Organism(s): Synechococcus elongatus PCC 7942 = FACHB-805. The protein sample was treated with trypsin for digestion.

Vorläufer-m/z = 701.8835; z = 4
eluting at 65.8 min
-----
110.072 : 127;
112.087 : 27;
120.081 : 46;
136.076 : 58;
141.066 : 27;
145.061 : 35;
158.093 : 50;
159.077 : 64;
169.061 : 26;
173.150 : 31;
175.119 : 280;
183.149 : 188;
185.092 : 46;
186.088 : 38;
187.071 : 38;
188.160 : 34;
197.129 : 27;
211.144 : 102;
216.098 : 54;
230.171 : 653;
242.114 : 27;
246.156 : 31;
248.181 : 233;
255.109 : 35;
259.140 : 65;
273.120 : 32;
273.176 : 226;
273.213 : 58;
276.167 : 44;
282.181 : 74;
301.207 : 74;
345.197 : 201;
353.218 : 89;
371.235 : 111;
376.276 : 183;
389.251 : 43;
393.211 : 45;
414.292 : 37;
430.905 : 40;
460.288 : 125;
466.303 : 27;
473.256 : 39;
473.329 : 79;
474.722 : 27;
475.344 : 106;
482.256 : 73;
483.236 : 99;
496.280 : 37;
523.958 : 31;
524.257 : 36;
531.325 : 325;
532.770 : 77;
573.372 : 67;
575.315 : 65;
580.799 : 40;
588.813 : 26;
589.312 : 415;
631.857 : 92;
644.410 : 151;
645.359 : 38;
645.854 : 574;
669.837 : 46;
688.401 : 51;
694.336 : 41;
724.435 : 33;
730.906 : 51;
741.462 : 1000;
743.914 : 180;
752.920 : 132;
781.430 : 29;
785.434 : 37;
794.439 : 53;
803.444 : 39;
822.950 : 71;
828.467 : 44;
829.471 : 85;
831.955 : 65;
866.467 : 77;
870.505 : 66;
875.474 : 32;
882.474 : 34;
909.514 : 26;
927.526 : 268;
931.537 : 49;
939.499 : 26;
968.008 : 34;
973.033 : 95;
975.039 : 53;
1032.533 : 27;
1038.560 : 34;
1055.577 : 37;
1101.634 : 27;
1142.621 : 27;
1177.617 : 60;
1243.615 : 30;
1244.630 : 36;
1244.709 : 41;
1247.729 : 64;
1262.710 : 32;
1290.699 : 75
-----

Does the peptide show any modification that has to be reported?
Yes, the following: a TMT 6/10/11-plex tag on the N-terminus.

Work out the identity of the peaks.
110.07 → Imm-H
112.09 → Imm-R-NH3
141.07 → TG-H2O internal
145.06 → GS internal
158.09 → y_1-NH3
159.08 → TG internal
169.06 → GE-H2O internal
175.12 → y_1
183.15 → PL-CO internal
186.09 → QG internal
187.07 → GE internal
211.14 → PL internal
216.10 → SQ internal
230.17 → intact tag
255.11 → GSQ-H2O internal
259.14 → y_2-NH3
273.12 → GSQ internal
276.17 → y_2
282.18 → PLA internal
345.20 → b_1
353.22 → PLAA internal
371.24 → y_7++
389.25 → y_3
393.21 → b_8+++
430.91 → b_9+++
460.29 → y_4
466.30 → PLAAL internal
474.72 → b_6-NH3++
482.26 → b_2
483.24 → b_6++
524.26 → b_7-NH3++
531.33 → y_5
532.77 → b_7++
580.80 → b_8-NH3++
589.31 → b_8++
644.41 → y_6
645.85 → b_9++
694.34 → b_4
724.44 → y_7-NH3
741.46 → y_7
743.91 → b_11-H2O++
752.92 → b_11++
794.44 → b_12-H2O++
803.44 → b_12++
822.95 → b_13-H2O++
831.96 → b_13++
866.47 → b_14-H2O++
870.51 → y_8
875.47 → b_14++
909.51 → y_9-H2O
927.53 → y_9
939.50 → b_15++
968.01 → b_16++
1032.53 → b_17++
1038.56 → y_10-NH3
1055.58 → y_10
1142.62 → y_11
1177.62 → b_8
1262.71 → a_9
1290.70 → b_9

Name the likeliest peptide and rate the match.
[TMT6plex]-DHPDRDVLILTTGSQGEPLAALTR [firm]

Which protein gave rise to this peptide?
Ribonuclease J (rnj, Q31M43), residues 304 to 327; it is shared, with other genes numbering 1.